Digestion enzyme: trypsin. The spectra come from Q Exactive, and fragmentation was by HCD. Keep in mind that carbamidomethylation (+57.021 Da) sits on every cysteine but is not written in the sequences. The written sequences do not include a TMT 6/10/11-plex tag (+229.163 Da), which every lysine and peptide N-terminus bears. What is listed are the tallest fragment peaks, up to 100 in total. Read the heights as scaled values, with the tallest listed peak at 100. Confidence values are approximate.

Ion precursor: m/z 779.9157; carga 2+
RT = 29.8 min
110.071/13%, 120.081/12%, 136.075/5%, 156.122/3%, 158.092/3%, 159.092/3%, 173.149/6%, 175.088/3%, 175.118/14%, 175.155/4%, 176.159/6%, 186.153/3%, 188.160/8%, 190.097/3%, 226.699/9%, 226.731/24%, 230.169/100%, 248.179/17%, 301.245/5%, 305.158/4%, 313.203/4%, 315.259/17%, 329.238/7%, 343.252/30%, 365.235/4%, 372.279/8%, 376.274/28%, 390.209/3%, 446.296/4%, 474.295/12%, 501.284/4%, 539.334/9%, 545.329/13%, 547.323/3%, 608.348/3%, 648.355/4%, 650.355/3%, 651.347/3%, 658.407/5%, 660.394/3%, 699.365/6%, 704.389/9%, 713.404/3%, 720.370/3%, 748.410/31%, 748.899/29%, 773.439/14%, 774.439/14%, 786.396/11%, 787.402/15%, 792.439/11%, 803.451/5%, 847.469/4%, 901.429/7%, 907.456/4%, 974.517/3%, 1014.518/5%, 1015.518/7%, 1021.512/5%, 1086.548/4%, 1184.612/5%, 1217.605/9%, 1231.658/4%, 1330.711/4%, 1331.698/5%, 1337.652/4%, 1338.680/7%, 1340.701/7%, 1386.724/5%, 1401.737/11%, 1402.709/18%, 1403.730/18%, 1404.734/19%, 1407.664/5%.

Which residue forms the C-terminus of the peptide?
Residue: lysine (K).

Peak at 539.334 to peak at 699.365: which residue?
A difference of 160.031 is observed; it matches cysteine (C) with carbamidomethylation, residue mass 160.031.

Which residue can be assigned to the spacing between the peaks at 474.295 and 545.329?
Difference 71.034, in line with alanine (A) (residue mass 71.037).

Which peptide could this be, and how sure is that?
{"LMALDSCYK": "high"}

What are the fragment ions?
y1 (376.274), y2 (539.334), y3 (699.365), y4 (786.396), y5 (901.429), b1 (343.252), b2 (474.295), b3 (545.329), b4 (658.407), b5 (773.439), a1 (315.259), a2 (446.296), imm(Y) (136.075), tag ion (230.169)

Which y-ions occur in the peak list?
y1, y2, y3, y4 and y5.

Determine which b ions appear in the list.
b1, b2, b3, b4 and b5.

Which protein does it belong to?
Hydroxymethylglutaryl-CoA synthase (HMGS, P54873), residues 214 to 222; number of other genes with the same peptide: 1.